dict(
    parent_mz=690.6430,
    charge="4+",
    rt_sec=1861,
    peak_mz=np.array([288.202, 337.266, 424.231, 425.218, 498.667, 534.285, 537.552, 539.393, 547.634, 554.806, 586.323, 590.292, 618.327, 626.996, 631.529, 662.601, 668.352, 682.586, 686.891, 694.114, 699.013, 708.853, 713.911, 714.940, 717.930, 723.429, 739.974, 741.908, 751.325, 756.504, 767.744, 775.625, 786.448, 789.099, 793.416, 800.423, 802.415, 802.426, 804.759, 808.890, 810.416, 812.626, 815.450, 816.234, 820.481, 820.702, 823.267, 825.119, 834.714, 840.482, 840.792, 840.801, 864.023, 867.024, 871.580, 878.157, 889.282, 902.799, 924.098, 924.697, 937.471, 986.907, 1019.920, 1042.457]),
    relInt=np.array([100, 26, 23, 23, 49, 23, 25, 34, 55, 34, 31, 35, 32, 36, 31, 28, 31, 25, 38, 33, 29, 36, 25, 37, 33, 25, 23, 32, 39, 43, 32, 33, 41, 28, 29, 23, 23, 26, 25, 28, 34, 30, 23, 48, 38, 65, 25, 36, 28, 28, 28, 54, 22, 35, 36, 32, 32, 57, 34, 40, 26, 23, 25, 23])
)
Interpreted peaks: {"288.202": "y(2)", "618.327": "y(5)", "424.231": "y(7)^2+", "802.426": "y(20)^3+", "539.393": "b(5)", "786.448": "b(20)^3+", "810.416": "y(13)-NH3^2+", "337.266": "b(3)-H2O"}
Best candidate: KLLAITELLQQKQNQYTKTNDIR
Confidence: 0.90
Molecular formula: C121H207N35O38
Calculated monoisotopic mass: 2758.5341 Da
Matched intensity: 15%
Bonds covered: 6 of 22
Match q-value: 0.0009

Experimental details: Sample species: Mus musculus. The study builds a DIA-MS peptidomics workflow for mouse plasma, using organ-derived peptides to make empirical spectral libraries. Peptide extracts from plasma and eleven organs were acquired by DDA and DIA, used to build libraries, and then applied to plasma DIA data. The sample: material: hippocampus; extract: endogenous peptide extract. Digestion protocol: none (no protease). Instrument used: timsTOF HT.